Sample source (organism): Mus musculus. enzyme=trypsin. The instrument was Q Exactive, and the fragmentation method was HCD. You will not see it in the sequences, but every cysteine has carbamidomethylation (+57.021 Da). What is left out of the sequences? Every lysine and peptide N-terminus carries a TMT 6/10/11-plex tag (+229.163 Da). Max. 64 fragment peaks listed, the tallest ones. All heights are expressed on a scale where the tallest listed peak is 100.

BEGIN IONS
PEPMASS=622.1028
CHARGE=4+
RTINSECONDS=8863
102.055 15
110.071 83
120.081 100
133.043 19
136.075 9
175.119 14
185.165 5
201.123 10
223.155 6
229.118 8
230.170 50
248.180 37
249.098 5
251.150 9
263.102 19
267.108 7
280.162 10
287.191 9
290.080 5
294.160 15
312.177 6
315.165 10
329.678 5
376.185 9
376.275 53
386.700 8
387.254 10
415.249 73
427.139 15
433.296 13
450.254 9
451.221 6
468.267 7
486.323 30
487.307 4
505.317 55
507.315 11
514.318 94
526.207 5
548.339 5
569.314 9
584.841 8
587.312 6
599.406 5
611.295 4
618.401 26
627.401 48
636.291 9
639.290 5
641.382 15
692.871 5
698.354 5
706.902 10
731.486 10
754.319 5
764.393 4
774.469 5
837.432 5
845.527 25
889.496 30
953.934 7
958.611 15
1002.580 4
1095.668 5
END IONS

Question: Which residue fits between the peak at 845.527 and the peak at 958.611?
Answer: A gap of 113.084 fits leucine or isoleucine (L/I), residue mass 113.084.

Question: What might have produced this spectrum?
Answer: GQVLFDLVCEHLNLLEK 99%

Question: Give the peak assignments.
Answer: 102.06 (immonium E); 110.07 (immonium H); 120.08 (immonium F); 133.04 (immonium C(cam)); 201.12 (int. DL-CO); 223.16 (int. HL-CO); 229.12 (int. DL); 230.17 (tag ion); 249.10 (int. EH-H2O); 251.15 (int. HL); 263.10 (int. FD); 267.11 (int. EH); 287.19 (b1); 290.08 (int. CE); 376.19 (int. LFD); 376.28 (y1); 387.25 (a2); 415.25 (b2); 427.14 (int. CEH); 486.32 (a3); 487.31 (y2-H2O); 505.32 (y2); 514.32 (b3); 526.21 (int. VCEH); 548.34 (y7^2+); 599.41 (a4); 618.40 (y3); 627.40 (b4); 692.87 (y9^2+); 731.49 (y4); 764.39 (b11^2+); 774.47 (b5); 845.53 (y5); 889.50 (b6); 958.61 (y6); 1002.58 (b7); 1095.67 (y7)

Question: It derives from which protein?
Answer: Band 4.1-like protein 1 (Epb41l1, Q9Z2H5), residues 119 to 135.

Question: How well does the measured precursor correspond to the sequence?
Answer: The m/z calculates to 622.1027, so the error is +0.2 ppm.